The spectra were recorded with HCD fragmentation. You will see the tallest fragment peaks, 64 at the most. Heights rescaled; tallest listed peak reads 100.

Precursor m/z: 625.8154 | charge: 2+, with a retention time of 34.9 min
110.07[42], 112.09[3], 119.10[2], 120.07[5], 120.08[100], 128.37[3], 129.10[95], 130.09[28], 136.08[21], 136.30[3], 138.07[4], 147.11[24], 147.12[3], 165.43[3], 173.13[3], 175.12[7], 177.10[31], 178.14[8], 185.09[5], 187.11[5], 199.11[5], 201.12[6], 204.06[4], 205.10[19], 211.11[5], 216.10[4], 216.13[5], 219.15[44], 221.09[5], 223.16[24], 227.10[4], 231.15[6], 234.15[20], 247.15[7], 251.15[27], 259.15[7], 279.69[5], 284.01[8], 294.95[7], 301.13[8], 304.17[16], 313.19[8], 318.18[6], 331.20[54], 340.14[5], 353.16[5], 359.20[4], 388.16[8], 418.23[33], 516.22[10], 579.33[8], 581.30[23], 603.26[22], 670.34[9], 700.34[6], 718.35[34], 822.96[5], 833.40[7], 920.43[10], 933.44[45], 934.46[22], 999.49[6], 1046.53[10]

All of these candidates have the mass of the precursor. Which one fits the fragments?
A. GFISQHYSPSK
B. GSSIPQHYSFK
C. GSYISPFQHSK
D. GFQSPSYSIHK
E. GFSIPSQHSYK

A, namely GFISQHYSPSK. Matched b and y ion counts: 13 for A, 1 for B, 2 for C, 3 for D and 3 for E.

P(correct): 0.99
Peaks accounted for: immonium H at 110.07, immonium F at 120.08, y1-H2O at 129.10, y1-NH3 at 130.09, immonium Y at 136.08, y1 at 147.11, internal-IS-CO at 173.13, a2 at 177.10, internal-SP at 185.09, internal-IS at 201.12, b2 at 205.10, internal-SQ at 216.10, y2-H2O at 216.13, y2 at 234.15, internal-HY at 301.13, y3-H2O at 313.19, b3 at 318.18, y3 at 331.20, internal-SQH at 353.16, internal-HYS at 388.16, y4 at 418.23, internal-SQHY at 516.22, y5 at 581.30, b6 at 670.34, y6-H2O at 700.34, y6 at 718.35, b7 at 833.40, b8 at 920.43, y8 at 933.44, b9-H2O at 999.49, y9 at 1046.53